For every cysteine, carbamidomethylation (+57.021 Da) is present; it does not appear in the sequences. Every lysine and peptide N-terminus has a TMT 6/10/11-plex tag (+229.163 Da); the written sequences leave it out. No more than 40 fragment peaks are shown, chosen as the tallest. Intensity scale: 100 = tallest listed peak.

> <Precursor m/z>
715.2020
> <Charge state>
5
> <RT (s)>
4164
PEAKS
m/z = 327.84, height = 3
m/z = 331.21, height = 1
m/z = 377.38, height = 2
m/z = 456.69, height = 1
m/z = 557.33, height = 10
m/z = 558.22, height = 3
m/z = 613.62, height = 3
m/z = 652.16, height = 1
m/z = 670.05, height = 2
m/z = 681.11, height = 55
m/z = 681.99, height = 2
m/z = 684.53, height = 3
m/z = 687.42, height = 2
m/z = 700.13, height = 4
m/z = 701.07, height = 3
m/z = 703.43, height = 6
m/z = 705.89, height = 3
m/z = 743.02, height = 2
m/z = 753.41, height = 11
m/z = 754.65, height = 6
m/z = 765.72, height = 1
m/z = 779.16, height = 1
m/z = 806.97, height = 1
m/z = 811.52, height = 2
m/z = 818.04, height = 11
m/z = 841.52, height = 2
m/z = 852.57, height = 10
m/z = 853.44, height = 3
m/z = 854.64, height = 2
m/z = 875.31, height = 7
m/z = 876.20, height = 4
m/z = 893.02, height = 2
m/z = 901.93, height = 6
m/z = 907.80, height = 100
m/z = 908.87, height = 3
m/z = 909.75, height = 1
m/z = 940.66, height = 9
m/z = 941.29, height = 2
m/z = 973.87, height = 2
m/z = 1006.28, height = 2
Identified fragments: 557.33 [b3] | 558.22 [b3 13C] | 684.53 [y10^2] | 753.41 [b5] | 818.04 [y20^3] | 852.57 [b6] | 853.44 [b6 13C] | 875.31 [y22^3] | 907.80 [y23^3] | 940.66 [y24^3]
What it could be:
- TPEPVVPTAPELRPSTSTDRPVTPKPTSR, high, 90%
Elemental formula: C151[13C]8H265N41[15N]2O49
Theoretical neutral mass: 3570.9775 Da
Precursor mass error: -1.1 ppm
Matched intensity: 57%
Backbone bonds with an ion: 6 of 28
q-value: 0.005
Source protein: Mediator of DNA damage checkpoint protein 1 (MDC1, Q14676)
Residues: 1280-1308
Organism: Homo sapiens
Precursor neutral mass: 3570.974 Da

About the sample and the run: Taxonomy: Homo sapiens. The sample: fraction: 2. The peptides come from proteins digested with trypsin. Which instrument and fragmentation? Orbitrap Fusion Lumos and CID. MS2 resolution: low (0.5 m/z tolerance).